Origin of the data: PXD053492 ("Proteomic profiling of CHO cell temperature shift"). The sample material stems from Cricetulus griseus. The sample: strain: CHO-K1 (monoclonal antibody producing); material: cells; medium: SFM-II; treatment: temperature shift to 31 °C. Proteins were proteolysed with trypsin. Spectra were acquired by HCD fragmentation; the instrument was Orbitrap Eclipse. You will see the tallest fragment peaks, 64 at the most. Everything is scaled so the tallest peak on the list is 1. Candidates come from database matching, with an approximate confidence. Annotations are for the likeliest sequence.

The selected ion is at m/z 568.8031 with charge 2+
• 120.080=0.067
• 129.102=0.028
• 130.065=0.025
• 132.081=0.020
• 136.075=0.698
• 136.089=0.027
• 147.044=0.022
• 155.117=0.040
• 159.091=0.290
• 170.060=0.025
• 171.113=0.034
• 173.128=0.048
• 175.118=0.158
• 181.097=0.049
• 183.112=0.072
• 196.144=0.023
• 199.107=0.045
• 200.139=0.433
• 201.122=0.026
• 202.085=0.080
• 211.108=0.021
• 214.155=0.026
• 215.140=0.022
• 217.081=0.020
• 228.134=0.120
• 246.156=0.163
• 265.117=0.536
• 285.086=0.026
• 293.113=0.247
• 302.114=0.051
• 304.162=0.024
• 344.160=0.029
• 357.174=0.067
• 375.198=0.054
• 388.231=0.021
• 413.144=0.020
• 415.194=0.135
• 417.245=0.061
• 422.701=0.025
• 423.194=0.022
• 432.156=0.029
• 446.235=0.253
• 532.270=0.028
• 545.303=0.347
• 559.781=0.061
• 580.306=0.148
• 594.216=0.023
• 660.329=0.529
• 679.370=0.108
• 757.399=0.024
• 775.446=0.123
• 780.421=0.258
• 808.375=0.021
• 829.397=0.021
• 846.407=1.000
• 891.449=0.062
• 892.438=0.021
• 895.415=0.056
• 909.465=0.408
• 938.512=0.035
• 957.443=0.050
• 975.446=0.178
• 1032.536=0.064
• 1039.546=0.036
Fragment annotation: 136.075 imm Y; 175.118 y1; 200.139 a2; 211.108 b2-NH3; 228.134 b2; 304.162 y2; 357.174 b3; 417.245 y3; 446.235 y7-H2O(2+); 580.306 y4; 679.370 y5; 780.421 y6; 891.449 y7-H2O; 892.438 y7-NH3; 909.465 y7
Best match: NLETVYLER
Confidence: 90%
Mods: none | Formula: C50H81N13O17 | Theoretical neutral mass: 1135.5873 Da | Share of listed intensity explained: 37% | Backbone bonds with an ion: 7 of 8 | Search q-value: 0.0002 | Stretches of unproven order: N1-L2
Probable co-eluting peptide: YEWDVAEAR [z=2] - 246.156 y2; 293.113 b2; 375.198 y3; 545.303 y5; 594.216 b4; 660.329 y6; 846.407 y7; 975.446 y8